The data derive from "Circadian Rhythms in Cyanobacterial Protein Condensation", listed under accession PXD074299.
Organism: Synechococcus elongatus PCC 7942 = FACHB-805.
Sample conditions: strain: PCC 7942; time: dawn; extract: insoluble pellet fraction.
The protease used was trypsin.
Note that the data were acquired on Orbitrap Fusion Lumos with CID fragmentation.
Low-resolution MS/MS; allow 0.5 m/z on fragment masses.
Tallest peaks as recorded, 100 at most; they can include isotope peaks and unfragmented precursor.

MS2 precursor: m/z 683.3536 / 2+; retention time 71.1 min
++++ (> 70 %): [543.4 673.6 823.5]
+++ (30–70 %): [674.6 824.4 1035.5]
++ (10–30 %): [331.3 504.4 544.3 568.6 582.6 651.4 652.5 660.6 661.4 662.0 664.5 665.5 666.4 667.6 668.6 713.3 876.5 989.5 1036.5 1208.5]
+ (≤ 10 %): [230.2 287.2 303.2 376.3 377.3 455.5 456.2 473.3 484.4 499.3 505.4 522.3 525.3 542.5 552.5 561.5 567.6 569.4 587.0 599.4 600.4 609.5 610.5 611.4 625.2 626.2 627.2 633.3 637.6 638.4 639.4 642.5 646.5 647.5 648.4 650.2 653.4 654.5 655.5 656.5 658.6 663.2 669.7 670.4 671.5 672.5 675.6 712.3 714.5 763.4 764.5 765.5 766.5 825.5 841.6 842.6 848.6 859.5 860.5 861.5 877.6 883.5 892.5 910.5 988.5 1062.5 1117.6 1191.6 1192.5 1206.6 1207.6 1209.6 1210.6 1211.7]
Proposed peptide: (+229.16)-TPDYGIWER
Match confidence: near certain, 99%
PTMs: a TMT 6/10/11-plex tag on the N-terminus | Theoretical neutral mass: 1364.6928 Da | Precursor mass error: -0.1 ppm | Matched intensity: 34% | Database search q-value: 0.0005 | Residues the ladder does not order: P2-D3, Y4-G5
Fragment matches:
823.5 y6
1035.5 y8
331.3 b1
543.4 b3
763.4 b5
876.5 b6
1062.5 b7
1191.6 b8
287.2 y2-NH3
473.3 y3-NH3
642.5 y5-H2O
525.3 b3-H2O
303.2 a1
848.6 a6
544.3 b3+i
824.4 y6+i
877.6 b6+i
1036.5 y8+i
1192.5 b8+i